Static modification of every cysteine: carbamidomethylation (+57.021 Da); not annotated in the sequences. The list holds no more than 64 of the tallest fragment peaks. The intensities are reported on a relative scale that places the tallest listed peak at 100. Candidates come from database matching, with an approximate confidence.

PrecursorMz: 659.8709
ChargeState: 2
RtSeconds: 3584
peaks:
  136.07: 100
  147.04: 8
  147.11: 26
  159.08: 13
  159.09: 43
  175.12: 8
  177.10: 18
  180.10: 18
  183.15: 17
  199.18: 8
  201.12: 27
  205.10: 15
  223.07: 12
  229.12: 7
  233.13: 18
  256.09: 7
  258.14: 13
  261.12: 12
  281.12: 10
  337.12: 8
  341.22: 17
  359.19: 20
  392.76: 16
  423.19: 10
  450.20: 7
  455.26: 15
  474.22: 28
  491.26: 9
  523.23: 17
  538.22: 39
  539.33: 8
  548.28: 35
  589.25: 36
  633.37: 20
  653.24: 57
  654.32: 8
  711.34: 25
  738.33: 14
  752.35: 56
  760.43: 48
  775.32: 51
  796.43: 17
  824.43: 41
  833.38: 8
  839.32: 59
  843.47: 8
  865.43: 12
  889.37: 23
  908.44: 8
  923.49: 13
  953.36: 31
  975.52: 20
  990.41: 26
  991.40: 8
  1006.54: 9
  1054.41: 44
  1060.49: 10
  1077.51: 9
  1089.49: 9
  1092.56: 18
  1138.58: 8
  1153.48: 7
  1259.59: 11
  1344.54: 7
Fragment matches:
752.35  y6
1092.56  y9
341.22  b3
865.43  y7
175.12  y1
199.18  a2
Suggested sequence: LLNILPYESTR
Conf.: 90%
PTMs: none
Formula: C60H99N15O18
Calculated monoisotopic mass: 1317.7293 Da
Precursor error: -1.5 ppm
Intensity explained: 9%
Bond coverage: 5 of 10
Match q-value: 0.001
Precursor neutral mass: 1317.727 Da

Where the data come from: Sample origin: Schistosoma mansoni. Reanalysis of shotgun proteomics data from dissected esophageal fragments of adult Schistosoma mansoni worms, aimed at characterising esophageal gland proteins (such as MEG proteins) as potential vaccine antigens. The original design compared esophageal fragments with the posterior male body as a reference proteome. Experimental condition: material: esophageal fragment of adult worm; time: adult, 45 days after mouse infection. The sample was digested using trypsin. Analysis was carried out on Q Exactive HF.